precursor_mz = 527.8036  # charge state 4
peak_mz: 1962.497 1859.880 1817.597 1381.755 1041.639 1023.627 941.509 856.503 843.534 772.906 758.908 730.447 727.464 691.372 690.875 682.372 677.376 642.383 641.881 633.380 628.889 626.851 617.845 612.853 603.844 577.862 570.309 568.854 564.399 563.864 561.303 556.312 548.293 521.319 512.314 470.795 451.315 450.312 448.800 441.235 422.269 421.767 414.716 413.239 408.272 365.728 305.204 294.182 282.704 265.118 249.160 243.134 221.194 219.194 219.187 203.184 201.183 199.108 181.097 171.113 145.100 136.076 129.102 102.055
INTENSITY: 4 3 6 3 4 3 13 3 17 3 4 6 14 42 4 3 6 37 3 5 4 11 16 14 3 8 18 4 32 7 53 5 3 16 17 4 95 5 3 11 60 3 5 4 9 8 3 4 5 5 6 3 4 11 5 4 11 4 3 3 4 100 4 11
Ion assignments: {"136.076": "immonium Y", "451.315": "y1", "422.269": "b5-H3PO4++", "561.303": "b7-H2O++", "691.372": "b9++", "642.383": "b9-H3PO4++", "564.399": "y2", "570.309": "b7++", "843.534": "b5-H3PO4", "521.319": "b7-H3PO4++", "617.845": "b8-H2O++", "727.464": "y3", "941.509": "b5", "102.055": "immonium E", "626.851": "b8++", "441.235": "int(PTIE)", "365.728": "b4-H3PO4++", "577.862": "b8-H3PO4++", "730.447": "b4-H3PO4", "282.704": "y2++", "414.716": "b4++", "470.795": "b6-H3PO4++", "199.108": "int(PT)", "758.908": "y10-H2O++", "1041.639": "b7-H3PO4", "171.113": "int(PT-CO)", "181.097": "int(PT-H2O)", "243.134": "int(IE)", "772.906": "b10++", "856.503": "y4", "682.372": "b9-H2O++"}
Best match: (itraq8)-IRSS(ph)IPTIEYLK(itraq8), uncertain; or (itraq8)-IRS(ph)SIPTIEYLK(itraq8), uncertain
These differ only in where the modification sits.

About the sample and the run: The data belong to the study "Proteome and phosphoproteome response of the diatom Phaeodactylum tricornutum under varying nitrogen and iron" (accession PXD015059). Taxonomy: Phaeodactylum tricornutum. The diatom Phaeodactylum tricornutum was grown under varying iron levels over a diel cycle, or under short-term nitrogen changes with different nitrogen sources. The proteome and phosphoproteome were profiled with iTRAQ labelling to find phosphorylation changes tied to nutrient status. Recorded for this sample: material: cells; fraction: fraction 2. The instrument was LTQ Orbitrap Velos.